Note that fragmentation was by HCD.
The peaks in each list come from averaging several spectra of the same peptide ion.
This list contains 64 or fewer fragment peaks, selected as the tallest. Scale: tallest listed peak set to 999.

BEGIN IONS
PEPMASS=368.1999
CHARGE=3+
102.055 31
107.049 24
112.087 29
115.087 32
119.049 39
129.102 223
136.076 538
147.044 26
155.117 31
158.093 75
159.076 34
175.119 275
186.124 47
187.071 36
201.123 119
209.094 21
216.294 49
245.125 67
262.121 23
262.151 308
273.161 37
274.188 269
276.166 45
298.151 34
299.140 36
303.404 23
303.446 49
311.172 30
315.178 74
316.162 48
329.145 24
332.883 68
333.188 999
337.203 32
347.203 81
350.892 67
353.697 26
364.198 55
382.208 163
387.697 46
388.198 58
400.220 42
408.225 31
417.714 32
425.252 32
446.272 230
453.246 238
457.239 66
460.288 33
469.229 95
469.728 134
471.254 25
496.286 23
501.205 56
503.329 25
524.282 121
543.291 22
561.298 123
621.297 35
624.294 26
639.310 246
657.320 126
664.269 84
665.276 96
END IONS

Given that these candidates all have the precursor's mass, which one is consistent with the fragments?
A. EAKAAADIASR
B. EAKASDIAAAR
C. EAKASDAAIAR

A, EAKAAADIASR.

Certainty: 0.99
Annotation:
| m/z | ion |
|---|---|
| 333.188 | y3 |
| 262.151 | y2 |
| 175.119 | y1 |
| 639.310 | b7-H2O |
| 453.246 | b5-H2O |
| 446.272 | y4 |
| 382.208 | b4-H2O |
| 657.320 | b7 |
| 561.298 | y5 |
| 524.282 | b6-H2O |
| 158.093 | y1-NH3 |
| 315.178 | y3-H2O |
| 245.125 | y2-NH3 |
| 316.162 | y3-NH3 |
| 400.220 | b4 |
| 187.071 | int. AD |
| 159.076 | int. AS |
| 102.055 | a1 |
| 311.172 | b3-H2O |
| 112.087 | imm R-NH3 |
| 471.254 | b5 |
| 329.145 | int. AAAD |
| 543.291 | y5-H2O |